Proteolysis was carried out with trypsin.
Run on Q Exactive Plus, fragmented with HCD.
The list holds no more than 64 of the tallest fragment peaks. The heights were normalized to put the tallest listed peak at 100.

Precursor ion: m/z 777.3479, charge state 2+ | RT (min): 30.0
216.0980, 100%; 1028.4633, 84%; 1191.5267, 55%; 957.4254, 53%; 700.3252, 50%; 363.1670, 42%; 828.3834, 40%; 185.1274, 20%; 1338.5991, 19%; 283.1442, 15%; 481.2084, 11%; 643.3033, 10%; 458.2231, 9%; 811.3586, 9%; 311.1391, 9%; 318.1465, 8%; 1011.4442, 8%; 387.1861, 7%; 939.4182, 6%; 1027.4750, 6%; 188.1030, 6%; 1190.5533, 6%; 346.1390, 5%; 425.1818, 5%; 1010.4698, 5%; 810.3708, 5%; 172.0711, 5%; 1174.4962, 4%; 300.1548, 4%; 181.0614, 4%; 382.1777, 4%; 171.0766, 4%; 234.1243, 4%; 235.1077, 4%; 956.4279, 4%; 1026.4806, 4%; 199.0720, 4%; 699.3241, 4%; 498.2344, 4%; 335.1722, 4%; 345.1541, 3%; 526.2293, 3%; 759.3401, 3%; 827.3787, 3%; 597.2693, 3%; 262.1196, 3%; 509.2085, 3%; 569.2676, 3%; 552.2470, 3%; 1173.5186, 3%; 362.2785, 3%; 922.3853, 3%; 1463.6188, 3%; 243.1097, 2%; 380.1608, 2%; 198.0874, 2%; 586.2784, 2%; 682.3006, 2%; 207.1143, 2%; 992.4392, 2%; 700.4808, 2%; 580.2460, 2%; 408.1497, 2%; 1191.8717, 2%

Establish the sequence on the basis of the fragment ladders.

The 2+ precursor ion, m/z 777.3479, has neutral mass 1552.681 Da.

Here is the y series, read from the C-terminus and starting from water plus a proton (19.018):
y1 185.1274: +166.1096 = R(+10.01)
y2 300.1548: +115.0274 = D
y3 387.1861: +87.0313 = S
y4 458.2231: +71.0370 = A
y5 586.2784: +128.0553 = Q
y6 643.3033: +57.0249 = G
y7 700.3252: +57.0219 = G
y8 828.3834: +128.0582 = Q
y9 957.4254: +129.0420 = E
y10 1028.4633: +71.0379 = A
y11 1191.5267: +163.0634 = Y
y12 1338.5991: +147.0724 = F
Last y -> MH+ (whole peptide): 215.09 = a gap that could be N + T, or Q + S

In the b series, reading runs from the N-terminus and begins at a proton (1.007):
b2 216.0980: +215.0907 = a gap that could be N + T, or Q + S
b3 363.1670: +147.0690 = F
b4 526.2293: +163.0623 = Y
b5 597.2693: +71.0400 = A

These steps get as far as (215.0907 Da)FYAEQGGQASDR[Label:13C(6)15N(4)], leaving the gaps open.

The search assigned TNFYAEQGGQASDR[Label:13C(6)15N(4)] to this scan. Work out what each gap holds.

- TN: calculated 215.091, observed 215.0907
Peptide mass: 1552.678 Da (calculated).

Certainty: 99%
Fragment assignments: y1 at 185.1274, a2 at 188.1030, b2-H2O at 198.0874, b2-NH3 at 199.0720, internal-YA-CO at 207.1143, b2 at 216.0980, internal-NF-CO at 234.1243, internal-YA at 235.1077, internal-QGG at 243.1097, internal-NF at 262.1196, internal-FY-CO at 283.1442, y2 at 300.1548, internal-FY at 311.1391, a3 at 335.1722, b3-H2O at 345.1541, b3-NH3 at 346.1390, b3 at 363.1670, internal-FYA at 382.1777, y3 at 387.1861, internal-NFY at 425.1818, y4 at 458.2231, a4 at 498.2344, b4-NH3 at 509.2085, b4 at 526.2293, a5 at 569.2676, b5-NH3 at 580.2460, y5 at 586.2784, b5 at 597.2693, y6 at 643.3033, y7 at 700.3252, y8-H2O at 810.3708, y8-NH3 at 811.3586, y8 at 828.3834, y9-H2O at 939.4182, y9 at 957.4254, y10-NH3 at 1011.4442, y10 at 1028.4633, y11-H2O at 1173.5186, y11-NH3 at 1174.4962, y11 at 1191.5267, y12 at 1338.5991